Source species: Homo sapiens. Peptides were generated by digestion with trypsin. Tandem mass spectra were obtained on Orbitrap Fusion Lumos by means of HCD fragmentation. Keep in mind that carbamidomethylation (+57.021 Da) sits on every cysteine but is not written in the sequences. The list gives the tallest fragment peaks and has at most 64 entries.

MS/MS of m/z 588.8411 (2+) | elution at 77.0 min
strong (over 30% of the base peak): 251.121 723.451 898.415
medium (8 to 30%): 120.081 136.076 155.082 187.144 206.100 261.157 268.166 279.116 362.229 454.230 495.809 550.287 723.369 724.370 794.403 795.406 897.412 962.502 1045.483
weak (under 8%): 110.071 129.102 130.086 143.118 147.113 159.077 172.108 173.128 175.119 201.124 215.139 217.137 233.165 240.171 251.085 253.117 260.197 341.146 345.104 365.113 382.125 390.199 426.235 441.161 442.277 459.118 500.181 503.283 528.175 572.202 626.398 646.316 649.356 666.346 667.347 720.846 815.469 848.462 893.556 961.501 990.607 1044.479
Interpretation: GEPGIPAIPGIR (99%)
Elemental formula: C53H89N15O15
Monoisotopic mass: 1175.6663 Da
Intensity explained: 29%
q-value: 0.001
Protein: Complement C1q subcomponent subunit C (C1QC, P02747)
Species: Homo sapiens
Observed mass: 1175.668 Da
Fragment annotation: [(175.119, "y1"), (442.277, "y4"), (626.398, "y6"), (723.451, "y7"), (362.229, "y7 2+"), (893.556, "y9"), (990.607, "y10"), (495.809, "y10 2+"), (341.146, "b4"), (454.230, "b5"), (159.077, "a2"), (426.235, "a5"), (268.166, "int PGI")]